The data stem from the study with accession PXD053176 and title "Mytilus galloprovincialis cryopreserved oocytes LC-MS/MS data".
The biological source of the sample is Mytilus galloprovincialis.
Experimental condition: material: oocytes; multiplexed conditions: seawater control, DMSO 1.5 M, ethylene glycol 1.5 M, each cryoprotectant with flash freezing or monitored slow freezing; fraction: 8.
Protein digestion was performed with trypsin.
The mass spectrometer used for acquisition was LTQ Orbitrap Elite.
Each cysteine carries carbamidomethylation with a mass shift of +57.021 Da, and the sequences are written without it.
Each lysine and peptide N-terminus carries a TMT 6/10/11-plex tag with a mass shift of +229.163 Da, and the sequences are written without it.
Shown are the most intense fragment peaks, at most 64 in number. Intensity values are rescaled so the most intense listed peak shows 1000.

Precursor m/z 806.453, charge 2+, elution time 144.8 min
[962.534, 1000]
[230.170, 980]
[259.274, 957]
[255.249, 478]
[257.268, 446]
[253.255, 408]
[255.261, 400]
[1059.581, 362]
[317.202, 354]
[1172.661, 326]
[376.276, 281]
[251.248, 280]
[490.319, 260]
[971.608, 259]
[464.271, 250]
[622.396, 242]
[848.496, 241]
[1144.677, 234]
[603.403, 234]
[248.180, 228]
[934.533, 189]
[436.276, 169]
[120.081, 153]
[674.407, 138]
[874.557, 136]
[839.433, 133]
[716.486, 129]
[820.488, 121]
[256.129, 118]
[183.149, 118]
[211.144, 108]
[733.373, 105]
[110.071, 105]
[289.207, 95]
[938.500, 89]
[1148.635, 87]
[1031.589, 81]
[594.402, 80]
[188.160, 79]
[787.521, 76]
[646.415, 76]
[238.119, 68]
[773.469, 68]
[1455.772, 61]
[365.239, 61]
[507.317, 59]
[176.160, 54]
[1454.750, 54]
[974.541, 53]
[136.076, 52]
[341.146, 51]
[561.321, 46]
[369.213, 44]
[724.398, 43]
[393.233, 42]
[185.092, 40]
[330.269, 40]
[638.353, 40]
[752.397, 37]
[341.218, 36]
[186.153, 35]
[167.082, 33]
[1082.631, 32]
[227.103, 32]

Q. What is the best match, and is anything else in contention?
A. SFPLVSNMMK
Conf.: confident
Lower-ranked matches: none in contention

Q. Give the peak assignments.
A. immonium F at 120.081; whole tag at 230.170; a1 at 289.207; b1 at 317.202; y1 at 376.276; a2 at 436.276; b2 at 464.271; y2 at 507.317; b3 at 561.321; y3 at 638.353; a4 at 646.415; b4 at 674.407; y4 at 752.397; b5 at 773.469; y5 at 839.433; y6 at 938.500; b7 at 974.541; y8 at 1148.635

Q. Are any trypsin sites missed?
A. None were missed.